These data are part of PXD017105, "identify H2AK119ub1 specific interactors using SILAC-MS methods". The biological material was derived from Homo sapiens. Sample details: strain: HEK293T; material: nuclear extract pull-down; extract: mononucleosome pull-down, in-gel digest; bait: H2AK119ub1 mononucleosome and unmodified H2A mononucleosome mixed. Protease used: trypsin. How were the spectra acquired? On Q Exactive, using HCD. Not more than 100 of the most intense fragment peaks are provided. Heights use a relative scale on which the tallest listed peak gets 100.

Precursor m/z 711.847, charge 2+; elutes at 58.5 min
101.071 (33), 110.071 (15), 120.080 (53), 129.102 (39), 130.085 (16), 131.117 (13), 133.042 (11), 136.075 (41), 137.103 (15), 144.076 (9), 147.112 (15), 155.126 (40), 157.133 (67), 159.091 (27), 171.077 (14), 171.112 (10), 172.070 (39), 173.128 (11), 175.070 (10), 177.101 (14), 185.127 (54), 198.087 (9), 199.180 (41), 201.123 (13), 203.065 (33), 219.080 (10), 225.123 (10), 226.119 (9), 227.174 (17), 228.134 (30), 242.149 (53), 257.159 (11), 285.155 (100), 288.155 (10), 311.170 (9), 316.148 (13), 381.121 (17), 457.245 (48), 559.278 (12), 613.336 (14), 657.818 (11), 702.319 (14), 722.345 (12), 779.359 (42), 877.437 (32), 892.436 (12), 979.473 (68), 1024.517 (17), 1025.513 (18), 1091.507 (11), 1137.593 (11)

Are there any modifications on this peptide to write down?
Yes, specifically carbamidomethylation on C9 and a heavy SILAC label on K12.

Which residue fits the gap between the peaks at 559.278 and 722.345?
The step is 163.067; tyrosine (Y) has residue mass 163.063 and matches it.

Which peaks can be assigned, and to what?
y1 = 155.13; y4 = 559.28; y5 = 722.35; y6 = 779.36; y7 = 892.44; y8 = 979.47; b2 = 203.07; b3 = 316.15; a2 = 175.07; a3 = 288.16; internal GYC(+57.02) = 381.12; Q immonium = 101.07; C(cam) immonium = 133.04; Y immonium = 136.08

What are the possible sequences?
SDLQSLGYC(+57.02)MLK(+8.01) (99%)

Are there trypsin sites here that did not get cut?
Zero.

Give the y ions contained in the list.
y1, y4, y5, y6, y7 and y8.

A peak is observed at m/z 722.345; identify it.
The peak at m/z 722.345 is assigned to y5, which represents the last 5 residues (YCMLK), charge 1+.